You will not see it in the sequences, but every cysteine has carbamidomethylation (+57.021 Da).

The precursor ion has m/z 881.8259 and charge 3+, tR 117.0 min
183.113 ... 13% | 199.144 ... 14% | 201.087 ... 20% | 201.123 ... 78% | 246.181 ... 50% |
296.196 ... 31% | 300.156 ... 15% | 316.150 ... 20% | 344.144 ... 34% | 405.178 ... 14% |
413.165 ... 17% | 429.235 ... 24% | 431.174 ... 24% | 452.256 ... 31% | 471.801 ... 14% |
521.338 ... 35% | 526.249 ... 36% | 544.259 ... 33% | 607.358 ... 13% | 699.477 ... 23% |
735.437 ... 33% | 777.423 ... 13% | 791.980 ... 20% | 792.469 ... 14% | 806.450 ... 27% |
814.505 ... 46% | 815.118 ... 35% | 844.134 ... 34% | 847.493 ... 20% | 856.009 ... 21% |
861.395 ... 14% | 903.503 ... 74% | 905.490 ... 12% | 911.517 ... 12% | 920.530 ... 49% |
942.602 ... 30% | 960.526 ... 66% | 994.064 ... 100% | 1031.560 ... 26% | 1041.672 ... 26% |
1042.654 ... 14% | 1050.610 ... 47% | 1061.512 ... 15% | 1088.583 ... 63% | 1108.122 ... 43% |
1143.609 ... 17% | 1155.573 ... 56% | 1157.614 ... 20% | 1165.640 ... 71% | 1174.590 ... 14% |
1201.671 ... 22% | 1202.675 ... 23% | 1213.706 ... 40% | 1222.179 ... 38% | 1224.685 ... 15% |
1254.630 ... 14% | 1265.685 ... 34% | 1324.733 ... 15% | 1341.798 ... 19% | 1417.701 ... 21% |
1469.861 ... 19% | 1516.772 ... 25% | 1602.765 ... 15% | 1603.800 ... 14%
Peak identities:
* 246.181 = y2
* 699.477 = y6
* 814.505 = y7
* 942.602 = y8
* 471.801 = y8(2+)
* 1041.672 = y9
* 521.338 = y9(2+)
* 1213.706 = y11
* 607.358 = y11(2+)
* 1469.861 = y13
* 735.437 = y13(2+)
* 791.980 = y14(2+)
* 856.009 = y15(2+)
* 920.530 = y16(2+)
* 994.064 = y17(2+)
* 1050.610 = y18(2+)
* 1108.122 = y19(2+)
* 1165.640 = y20(2+)
* 777.423 = y20(3+)
* 1222.179 = y21(2+)
* 815.118 = y21(3+)
* 1265.685 = y22(2+)
* 844.134 = y22(3+)
* 201.123 = b2
* 429.235 = b4
* 544.259 = b5
* 1061.512 = b9
* 1174.590 = b10
* 1324.733 = y12-NH3
* 847.493 = y15-NH3(2+)
* 911.517 = y16-H2O(2+)
* 183.113 = b2-H2O
* 296.196 = b3-H2O
* 526.249 = b5-H2O
* 316.150 = internal SLD
* 344.144 = internal LDD
* 405.178 = internal FEQ
Possible sequences:
* LSLDDLFEQIKQGDVKDINLIVK	0.99
Modifications: none | Matched intensity: 63% | Bonds covered: 16 of 22 | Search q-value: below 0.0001 | Protein match: Translation initiation factor IF-2 (infB, A0ABM5LWF1) | Residues: 504-526 | Neutral mass: 2642.456 Da | Order not fixed by the main ion series: K11-Q12, G13-D14, I18-I21, V22-K23

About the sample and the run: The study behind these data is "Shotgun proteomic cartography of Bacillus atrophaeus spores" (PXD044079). In terms of species, the sample is from Bacillus atrophaeus ATCC 9372. The sample: strain: ATCC 9372; material: spores; extract: SDS-PAGE single band, trypsin digest. Enzymatic digestion was performed using trypsin. The measurements were made on Q Exactive HF.